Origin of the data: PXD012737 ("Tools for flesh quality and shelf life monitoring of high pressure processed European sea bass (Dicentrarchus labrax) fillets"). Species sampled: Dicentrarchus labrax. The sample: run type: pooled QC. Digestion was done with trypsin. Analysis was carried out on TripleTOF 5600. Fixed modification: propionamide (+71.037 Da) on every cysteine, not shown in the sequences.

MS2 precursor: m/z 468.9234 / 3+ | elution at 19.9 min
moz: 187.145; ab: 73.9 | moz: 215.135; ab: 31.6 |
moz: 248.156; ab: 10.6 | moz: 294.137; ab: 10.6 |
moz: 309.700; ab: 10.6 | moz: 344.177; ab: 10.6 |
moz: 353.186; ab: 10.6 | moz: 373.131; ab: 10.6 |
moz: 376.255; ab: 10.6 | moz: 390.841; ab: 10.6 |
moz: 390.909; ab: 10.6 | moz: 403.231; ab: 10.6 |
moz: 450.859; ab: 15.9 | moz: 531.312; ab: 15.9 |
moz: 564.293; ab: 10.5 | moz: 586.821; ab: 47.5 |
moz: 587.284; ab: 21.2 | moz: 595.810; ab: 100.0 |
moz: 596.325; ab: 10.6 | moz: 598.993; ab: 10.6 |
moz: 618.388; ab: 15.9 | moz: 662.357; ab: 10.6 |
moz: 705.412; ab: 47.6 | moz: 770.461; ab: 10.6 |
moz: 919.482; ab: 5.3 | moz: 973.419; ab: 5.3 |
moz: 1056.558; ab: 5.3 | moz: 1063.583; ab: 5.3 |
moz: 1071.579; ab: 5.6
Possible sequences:
  TLEDQLSELKTK (50%)
  TLEDQLSEIKTK (50%)
Leucine and isoleucine cannot be told apart here.
Precursor neutral mass: 1403.748 Da
Ions assigned (first sequence):
a2	187.15
b2	215.14
y2	248.16
y5++	309.70
b3	344.18
int. EDQ	373.13
y3	376.26
y10-H2O++	586.82
y10++	595.81
y5	618.39
y6	705.41